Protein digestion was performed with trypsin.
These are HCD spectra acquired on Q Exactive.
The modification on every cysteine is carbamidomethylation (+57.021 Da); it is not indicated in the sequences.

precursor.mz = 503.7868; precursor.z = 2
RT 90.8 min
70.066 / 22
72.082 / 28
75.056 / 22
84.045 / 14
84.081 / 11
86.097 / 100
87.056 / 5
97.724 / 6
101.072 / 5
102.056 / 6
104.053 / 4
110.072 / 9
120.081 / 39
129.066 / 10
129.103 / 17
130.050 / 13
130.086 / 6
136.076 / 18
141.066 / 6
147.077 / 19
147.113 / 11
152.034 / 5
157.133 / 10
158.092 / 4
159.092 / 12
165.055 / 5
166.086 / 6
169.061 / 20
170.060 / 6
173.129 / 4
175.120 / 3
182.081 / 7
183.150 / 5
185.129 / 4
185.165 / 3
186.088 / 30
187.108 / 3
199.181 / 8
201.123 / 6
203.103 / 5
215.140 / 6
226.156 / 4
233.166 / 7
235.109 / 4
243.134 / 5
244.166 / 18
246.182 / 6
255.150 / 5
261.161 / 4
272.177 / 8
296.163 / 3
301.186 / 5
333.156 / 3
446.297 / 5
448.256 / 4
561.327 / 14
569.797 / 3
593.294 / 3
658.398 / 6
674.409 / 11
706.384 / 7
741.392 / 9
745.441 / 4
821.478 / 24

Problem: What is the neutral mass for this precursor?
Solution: Take the m/z, subtract 1.00728, multiply what remains by 2, and you get 1005.559 Da.

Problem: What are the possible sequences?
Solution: GQFLDSLVK
Confidence: very high, 99%

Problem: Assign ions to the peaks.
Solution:
m/z 72.08: immonium V
m/z 84.05: immonium Q-NH3
m/z 84.08: immonium K-NH3
m/z 86.10: immonium L/I
m/z 101.07: immonium Q
m/z 120.08: immonium F
m/z 129.10: y1-H2O+
m/z 130.09: y1-NH3+
m/z 147.11: y1+
m/z 158.09: a2+
m/z 169.06: b2-NH3+
m/z 173.13: internal-SL-CO
m/z 186.09: b2+
m/z 201.12: internal-SL
m/z 215.14: y4-NH3++
m/z 233.17: internal-FL-CO
m/z 246.18: y2+
m/z 261.16: internal-FL
m/z 333.16: b3+
m/z 446.30: y4+
m/z 561.33: y5+
m/z 674.41: y6+
m/z 821.48: y7+

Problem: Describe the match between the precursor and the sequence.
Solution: The mass error is +9.5 ppm, as the calculated m/z is 503.7820.

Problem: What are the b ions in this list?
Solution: b2 and b3.